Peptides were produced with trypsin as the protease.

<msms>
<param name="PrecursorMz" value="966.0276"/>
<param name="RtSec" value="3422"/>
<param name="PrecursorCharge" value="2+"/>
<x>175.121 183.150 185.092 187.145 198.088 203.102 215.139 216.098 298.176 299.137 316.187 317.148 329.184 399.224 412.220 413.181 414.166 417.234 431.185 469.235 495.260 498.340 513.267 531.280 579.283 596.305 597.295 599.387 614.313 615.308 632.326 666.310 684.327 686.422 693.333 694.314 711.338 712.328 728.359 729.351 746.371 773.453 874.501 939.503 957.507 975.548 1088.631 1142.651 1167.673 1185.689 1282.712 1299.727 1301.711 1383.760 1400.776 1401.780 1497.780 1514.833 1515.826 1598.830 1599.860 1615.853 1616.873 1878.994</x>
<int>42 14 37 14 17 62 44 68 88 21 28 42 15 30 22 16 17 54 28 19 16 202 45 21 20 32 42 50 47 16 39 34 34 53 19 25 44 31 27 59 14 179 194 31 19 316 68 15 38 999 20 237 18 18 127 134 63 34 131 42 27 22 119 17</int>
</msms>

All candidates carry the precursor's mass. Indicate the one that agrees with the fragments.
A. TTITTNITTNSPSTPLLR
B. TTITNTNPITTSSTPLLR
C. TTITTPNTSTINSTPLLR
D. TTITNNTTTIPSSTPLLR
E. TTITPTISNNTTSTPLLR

Choose B, TTITNTNPITTSSTPLLR. A count of matched b and y ions gives 11 for A, 19 for B, 9 for C, 14 for D and 9 for E.

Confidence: high
Ions assigned: y11 at 1185.689, y9 at 975.548, y12 at 1299.727, y4 at 498.340, y8 at 874.501, y7 at 773.453, y13 isotope at 1401.780, y13 at 1400.776, b3-H2O at 298.176, y10 at 1088.631, internal-TN at 216.098, y14-NH3 at 1497.780, b2 at 203.102, b7-NH3 at 729.351, b4 at 417.234, y6 at 686.422, y5 at 599.387, b6-H2O at 614.313, b5-H2O at 513.267, internal-TI at 215.139, y1 at 175.121, y15-NH3 at 1598.830, internal-TNT at 317.148, b6 at 632.326, y11-H2O at 1167.673, b2-H2O at 185.092, y14 at 1514.833, b4-H2O at 399.224, b3 at 316.187, b7-H2O at 728.359, y15 at 1615.853, internal-TNT-H2O at 299.137, b5 at 531.280, y12-NH3 at 1282.712, precursor-NH3++ at 957.507, y13-NH3 at 1383.760, internal-TN-H2O at 198.088, internal-ITN at 329.184, b7 at 746.371, internal-TI-CO at 187.145